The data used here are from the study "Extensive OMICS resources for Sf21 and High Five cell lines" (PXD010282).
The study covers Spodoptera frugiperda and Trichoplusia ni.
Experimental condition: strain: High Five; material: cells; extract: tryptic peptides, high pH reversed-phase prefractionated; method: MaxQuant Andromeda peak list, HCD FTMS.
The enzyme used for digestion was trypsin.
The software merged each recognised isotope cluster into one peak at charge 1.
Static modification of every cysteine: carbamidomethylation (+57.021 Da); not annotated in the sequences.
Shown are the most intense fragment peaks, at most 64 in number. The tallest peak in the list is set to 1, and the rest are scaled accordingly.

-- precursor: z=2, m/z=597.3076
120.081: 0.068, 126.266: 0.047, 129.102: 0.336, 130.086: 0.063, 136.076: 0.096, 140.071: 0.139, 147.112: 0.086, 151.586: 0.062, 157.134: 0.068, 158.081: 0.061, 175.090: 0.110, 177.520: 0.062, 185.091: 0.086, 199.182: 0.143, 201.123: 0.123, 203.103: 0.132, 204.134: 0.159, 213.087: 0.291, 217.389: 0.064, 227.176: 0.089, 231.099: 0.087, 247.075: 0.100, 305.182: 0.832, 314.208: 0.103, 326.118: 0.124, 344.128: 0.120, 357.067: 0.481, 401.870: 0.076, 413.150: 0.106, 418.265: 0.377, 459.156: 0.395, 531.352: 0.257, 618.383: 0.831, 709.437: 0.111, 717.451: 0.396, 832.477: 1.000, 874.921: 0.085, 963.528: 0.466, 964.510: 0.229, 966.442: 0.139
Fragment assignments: 147.112 is y1, 204.134 is y2, 305.182 is y3, 418.265 is y4, 531.352 is y5, 618.383 is y6, 717.451 is y7, 832.477 is y8, 963.528 is y9, 231.099 is b2, 129.102 is y1-H2O, 130.086 is y1-NH3, 213.087 is b2-H2O, 344.128 is b3-H2O, 459.156 is b4-H2O, 203.103 is a2, 199.182 is internal LI-CO, 201.123 is internal SL, 227.176 is internal LI, 247.075 is internal MD, 314.208 is internal SLI
Ranked matches:
#1 ETMDVSLITGK - high
Modified residues: none
Chemical formula: C50H88N12O19S
Monoisotopic mass: 1192.6009 Da
Error: -0.2 ppm
Bonds covered: 9 of 10
Protein: 2-(3-amino-3-carboxypropyl)histidine synthase subunit 2 (LOC113496665, A0A7E5VTW6)
Protein positions: 382-392
Observed mass: 1192.601 Da